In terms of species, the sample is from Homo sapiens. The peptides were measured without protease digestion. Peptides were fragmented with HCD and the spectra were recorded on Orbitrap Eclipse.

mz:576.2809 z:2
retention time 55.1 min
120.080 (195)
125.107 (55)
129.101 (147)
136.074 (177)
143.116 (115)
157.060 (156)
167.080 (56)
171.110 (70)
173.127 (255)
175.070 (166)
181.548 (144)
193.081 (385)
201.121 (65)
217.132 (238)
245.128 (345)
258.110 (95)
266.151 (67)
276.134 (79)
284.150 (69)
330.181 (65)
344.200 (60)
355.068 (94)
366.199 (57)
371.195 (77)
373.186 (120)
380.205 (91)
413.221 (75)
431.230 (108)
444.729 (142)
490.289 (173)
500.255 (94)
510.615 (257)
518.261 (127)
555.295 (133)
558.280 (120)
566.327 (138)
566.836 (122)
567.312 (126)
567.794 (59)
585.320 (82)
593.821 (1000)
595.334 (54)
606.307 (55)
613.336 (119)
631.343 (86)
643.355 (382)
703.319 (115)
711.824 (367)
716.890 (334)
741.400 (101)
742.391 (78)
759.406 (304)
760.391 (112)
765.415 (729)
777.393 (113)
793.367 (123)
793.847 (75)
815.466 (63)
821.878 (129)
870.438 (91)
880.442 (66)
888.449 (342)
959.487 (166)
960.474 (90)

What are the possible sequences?
FPSVSLQEASS (confidence 98%)

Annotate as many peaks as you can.
imm(F) = 120.080, y(2)-H2O+ = 175.070, y(2)+ = 193.081, a(2)+ = 217.132, b(2)+ = 245.128, int LQE = 371.195, b(4)-H2O+ = 413.221, b(4)+ = 431.230, b(5)-H2O+ = 500.255, b(5)+ = 518.261, b(6)-H2O+ = 613.336, b(6)+ = 631.343, y(7)-H2O+ = 703.319, b(7)-H2O+ = 741.400, b(7)+ = 759.406, b(8)-H2O+ = 870.438, b(8)+ = 888.449, b(9)+ = 959.487